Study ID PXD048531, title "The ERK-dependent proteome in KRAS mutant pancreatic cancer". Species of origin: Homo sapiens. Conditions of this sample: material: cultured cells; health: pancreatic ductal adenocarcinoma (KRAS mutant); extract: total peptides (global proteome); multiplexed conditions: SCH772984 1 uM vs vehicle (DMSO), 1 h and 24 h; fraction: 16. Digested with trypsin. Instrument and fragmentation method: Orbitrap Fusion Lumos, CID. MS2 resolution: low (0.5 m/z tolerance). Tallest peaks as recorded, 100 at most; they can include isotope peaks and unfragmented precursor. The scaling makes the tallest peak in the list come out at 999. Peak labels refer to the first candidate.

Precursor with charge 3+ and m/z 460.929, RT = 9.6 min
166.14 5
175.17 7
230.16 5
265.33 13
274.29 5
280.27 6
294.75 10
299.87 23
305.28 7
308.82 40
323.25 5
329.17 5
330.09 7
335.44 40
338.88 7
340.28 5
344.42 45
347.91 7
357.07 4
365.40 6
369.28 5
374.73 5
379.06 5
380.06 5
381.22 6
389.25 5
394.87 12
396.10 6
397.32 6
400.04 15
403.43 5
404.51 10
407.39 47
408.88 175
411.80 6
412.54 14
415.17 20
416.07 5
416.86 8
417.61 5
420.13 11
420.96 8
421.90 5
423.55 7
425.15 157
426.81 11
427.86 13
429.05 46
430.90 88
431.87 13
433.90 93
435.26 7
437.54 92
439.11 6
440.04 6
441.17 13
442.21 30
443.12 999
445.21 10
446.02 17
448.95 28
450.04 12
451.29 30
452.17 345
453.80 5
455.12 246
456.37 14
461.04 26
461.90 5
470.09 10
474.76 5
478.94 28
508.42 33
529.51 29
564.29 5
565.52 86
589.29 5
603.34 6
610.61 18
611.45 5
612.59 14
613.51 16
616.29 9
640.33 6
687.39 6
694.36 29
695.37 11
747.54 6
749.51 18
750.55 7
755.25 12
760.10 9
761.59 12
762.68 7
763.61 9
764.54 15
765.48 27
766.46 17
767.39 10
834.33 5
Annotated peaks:
451.29  y1+ +K[TMTpro]
508.42  y2+ +G
565.52  y3+ +G
694.36  y4+ +E
765.48  y5+ +A
529.51  b2+ +[TMTpro]-SH
308.82  b3++ +S
344.42  b4++ +A
408.88  b5++ +E
437.54  b6++ +G
335.44  b4-H2O++
455.12  precursor-H2O+++
695.37  y4+ isotope
766.46  y5+ isotope
Potential peptides:
1) [TMTpro]-SHSAEGGK[TMTpro], probability 0.99
Chemical formula: C46[13C]14H99N13[15N]4O19; Monoisotopic mass: 1379.7654 Da; Explained intensity: 26%; Backbone bonds with an ion: 6 of 7; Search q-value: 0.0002; Precursor neutral mass: 1379.765 Da; Residues whose order the peaks leave open: S1-H2